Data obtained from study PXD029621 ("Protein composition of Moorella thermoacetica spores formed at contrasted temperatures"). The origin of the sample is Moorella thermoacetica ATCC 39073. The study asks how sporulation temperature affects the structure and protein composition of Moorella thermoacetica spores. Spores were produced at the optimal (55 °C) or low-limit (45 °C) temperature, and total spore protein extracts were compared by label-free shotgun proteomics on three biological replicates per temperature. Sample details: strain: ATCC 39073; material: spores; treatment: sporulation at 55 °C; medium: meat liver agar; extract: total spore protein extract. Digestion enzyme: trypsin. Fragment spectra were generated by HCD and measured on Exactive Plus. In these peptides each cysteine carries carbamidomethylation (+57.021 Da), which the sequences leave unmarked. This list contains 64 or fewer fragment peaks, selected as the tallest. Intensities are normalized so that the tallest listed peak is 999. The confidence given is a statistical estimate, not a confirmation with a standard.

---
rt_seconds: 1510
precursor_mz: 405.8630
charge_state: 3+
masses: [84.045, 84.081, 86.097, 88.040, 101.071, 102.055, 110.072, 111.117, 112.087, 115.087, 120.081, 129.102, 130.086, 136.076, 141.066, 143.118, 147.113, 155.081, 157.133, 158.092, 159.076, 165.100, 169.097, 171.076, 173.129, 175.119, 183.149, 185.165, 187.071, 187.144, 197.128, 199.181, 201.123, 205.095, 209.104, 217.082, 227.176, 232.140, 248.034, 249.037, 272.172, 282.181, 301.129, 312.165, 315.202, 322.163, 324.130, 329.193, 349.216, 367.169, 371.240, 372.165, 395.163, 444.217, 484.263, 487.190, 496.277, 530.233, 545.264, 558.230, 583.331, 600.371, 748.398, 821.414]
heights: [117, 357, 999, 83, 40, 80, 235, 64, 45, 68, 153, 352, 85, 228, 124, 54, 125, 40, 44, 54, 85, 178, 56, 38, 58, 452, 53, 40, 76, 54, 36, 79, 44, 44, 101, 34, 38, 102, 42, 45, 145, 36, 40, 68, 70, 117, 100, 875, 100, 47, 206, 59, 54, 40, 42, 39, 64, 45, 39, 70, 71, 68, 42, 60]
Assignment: ADAHYLTDPGR, high, 99%
Elemental formula: C52H78N16O18
Theoretical neutral mass: 1214.5680 Da
Precursor mass error: -0.7 ppm
Bond coverage: 8 of 10
Residues whose order the peaks leave open: A1-D2, A3-H4
Explained peaks: 86.097 immonium L/I, 88.040 immonium D, 110.072 immonium H, 112.087 immonium R-17, 136.076 immonium Y, 155.081 int. PG, 158.092 y1-17, 159.076 a2, 165.100 y3(2+), 175.119 y1, 187.071 b2, 209.104 int. AH, 217.082 int. TD, 232.140 y2, 301.129 int. HY, 312.165 y3-17, 324.130 int. DAH, 329.193 y3, 367.169 a4, 372.165 int. AHY, 395.163 b4, 444.217 y4, 487.190 int. DAHY, 530.233 a5, 545.264 y5, 558.230 b5, 821.414 y7